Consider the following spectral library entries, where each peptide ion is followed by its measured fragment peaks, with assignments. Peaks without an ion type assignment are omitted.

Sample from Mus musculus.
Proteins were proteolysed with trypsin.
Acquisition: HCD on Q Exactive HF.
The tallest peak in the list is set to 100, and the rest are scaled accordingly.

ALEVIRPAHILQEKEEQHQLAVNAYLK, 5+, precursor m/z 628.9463
129.102 = 30% "y1-H2O"
130.086 = 19% "y1-NH3"
136.075 = 48% "immonium Y"
147.112 = 31% "y1"
157.133 = 100% "a2"
185.128 = 34% "b2"
260.196 = 12% "y2"
284.195 = 10% "internal LAV"
285.154 = 7% "internal AVN"
314.169 = 7% "b3"
423.256 = 3% "y3"
494.292 = 8% "y4"
608.338 = 11% "y5"
681.023 = 3% "y17+++"
707.404 = 9% "y6"
750.739 = 3% "b19+++"
764.411 = 3% "y19+++"
778.446 = 16% "y7"
891.531 = 21% "y8"
1002.567 = 3% "y9-NH3"
1019.583 = 3% "y9"
1021.033 = 4% "y17++"
1021.532 = 6% "y17++ isotope"
Assignment confidence: high

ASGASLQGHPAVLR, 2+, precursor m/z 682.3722
159.076 = 9% "b2"
175.119 = 38% "y1"
198.087 = 28% "b3-H2O"
216.097 = 35% "b3"
259.139 = 8% "a4"
287.132 = 7% "b4"
288.204 = 10% "y2"
356.153 = 6% "b5-H2O"
555.359 = 100% "y5"
692.416 = 30% "y6"
749.442 = 79% "y7"
860.470 = 7% "y8-NH3"
877.496 = 62% "y8"
990.580 = 13% "y9"
1077.609 = 28% "y10"
Assignment confidence: high